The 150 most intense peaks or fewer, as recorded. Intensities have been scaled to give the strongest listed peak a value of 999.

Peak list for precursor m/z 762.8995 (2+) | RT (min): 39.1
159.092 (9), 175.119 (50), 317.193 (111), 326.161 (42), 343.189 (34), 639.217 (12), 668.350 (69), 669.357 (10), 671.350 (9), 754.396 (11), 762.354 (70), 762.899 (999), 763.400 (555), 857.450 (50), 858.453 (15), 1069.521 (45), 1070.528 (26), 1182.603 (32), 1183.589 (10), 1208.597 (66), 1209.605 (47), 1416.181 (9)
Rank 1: WRLPDVSPAADAAR (0.90)
Modifications: none | Elemental formula: C67H105N21O20 | Error: -0.0 ppm | Matched intensity: 96% | Backbone bonds with an ion: 6 of 13 | Protein match: Conserved hypothetical cytosolic protein (CCNA_01109, A0A0H3C8N6) | Position in protein: 59-72 | Neutral mass: 1523.784 Da | Order not shown by the fragments: W1-R2, P4-D5, V6-S7, P8-D11
Assigned peaks: 159.092 W immonium, 175.119 y1, 317.193 y3, 326.161 b2-NH3, 343.189 b2, 668.350 b5, 669.357 b5 isotope, 671.350 y7, 754.396 prec-NH3++, 762.899 prec++, 763.400 prec++ isotope, 857.450 y9, 858.453 y9 isotope, 1069.521 y11, 1070.528 y11 isotope, 1182.603 y12, 1208.597 b11, 1209.605 b11 isotope

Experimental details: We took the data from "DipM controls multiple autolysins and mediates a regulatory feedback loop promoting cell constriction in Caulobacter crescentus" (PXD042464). Sample organism: Caulobacter vibrioides. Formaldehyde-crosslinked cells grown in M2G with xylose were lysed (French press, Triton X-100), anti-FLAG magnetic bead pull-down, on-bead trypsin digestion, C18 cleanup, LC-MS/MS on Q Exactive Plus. Proteolytic enzyme: trypsin. Measured on Q Exactive Plus (HCD).